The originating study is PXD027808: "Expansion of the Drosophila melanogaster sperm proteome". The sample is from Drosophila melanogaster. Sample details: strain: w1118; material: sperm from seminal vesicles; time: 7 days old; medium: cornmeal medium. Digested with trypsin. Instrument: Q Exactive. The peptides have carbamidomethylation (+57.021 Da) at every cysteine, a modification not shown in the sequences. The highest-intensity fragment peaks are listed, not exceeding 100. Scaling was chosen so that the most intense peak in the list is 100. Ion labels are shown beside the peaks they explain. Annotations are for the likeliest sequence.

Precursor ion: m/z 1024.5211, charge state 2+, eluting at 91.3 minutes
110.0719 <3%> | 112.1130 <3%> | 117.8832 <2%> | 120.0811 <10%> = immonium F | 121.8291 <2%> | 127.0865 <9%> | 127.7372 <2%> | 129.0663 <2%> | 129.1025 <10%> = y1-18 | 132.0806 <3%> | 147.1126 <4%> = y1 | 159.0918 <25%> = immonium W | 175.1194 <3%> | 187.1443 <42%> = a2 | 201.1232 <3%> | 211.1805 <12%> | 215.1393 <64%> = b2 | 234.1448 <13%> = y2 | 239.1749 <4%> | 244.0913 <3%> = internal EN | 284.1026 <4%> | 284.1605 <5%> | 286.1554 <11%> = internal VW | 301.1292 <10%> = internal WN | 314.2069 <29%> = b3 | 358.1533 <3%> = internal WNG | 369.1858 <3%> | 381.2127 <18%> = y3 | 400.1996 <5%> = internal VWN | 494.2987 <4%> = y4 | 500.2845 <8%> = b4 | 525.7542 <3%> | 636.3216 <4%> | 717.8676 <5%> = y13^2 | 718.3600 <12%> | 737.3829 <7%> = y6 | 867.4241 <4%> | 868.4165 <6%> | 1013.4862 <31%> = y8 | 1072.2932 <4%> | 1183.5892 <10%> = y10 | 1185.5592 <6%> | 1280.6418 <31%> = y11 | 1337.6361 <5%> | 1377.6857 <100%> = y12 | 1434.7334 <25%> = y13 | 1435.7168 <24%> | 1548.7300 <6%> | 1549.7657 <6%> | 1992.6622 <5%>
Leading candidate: TIVWNGPPGLFENELFSK (90%)
Molecular formula: C97H142N22O27; Monoisotopic mass: 2047.0415 Da; Matched intensity: 76%; Precursor neutral mass: 2047.028 Da